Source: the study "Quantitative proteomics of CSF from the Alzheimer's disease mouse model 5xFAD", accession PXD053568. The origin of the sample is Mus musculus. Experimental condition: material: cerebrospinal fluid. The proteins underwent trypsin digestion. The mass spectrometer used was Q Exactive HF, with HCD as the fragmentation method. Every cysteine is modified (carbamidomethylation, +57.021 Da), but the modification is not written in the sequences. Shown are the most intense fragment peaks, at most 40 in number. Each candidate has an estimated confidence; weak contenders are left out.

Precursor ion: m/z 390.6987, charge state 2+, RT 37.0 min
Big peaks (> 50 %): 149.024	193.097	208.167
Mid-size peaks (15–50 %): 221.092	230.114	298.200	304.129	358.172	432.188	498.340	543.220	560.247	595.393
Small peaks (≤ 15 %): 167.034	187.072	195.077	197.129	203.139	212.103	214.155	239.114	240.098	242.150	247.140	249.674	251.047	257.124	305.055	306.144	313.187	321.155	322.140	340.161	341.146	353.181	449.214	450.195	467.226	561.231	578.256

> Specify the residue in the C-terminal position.
Alanine [A].

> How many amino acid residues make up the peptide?
7 residues in total.

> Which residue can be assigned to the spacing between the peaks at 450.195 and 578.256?
The interval measures 128.061 and matches glutamine (Q), residue mass 128.059.

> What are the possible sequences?
GYTQQLA
Probability: 0.90
Other contenders: none in contention

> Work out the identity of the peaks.
193.10 = a2 | 203.14 = y2 | 221.09 = b2 | 304.13 = b3-18 | 313.19 = y3-18 | 322.14 = b3 | 340.16 = internal-TQQ-18 | 358.17 = internal-TQQ | 432.19 = b4-18 | 450.20 = b4 | 560.25 = b5-18 | 561.23 = b5-17 | 578.26 = b5

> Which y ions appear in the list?
y2.

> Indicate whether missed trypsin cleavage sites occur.
No site was missed.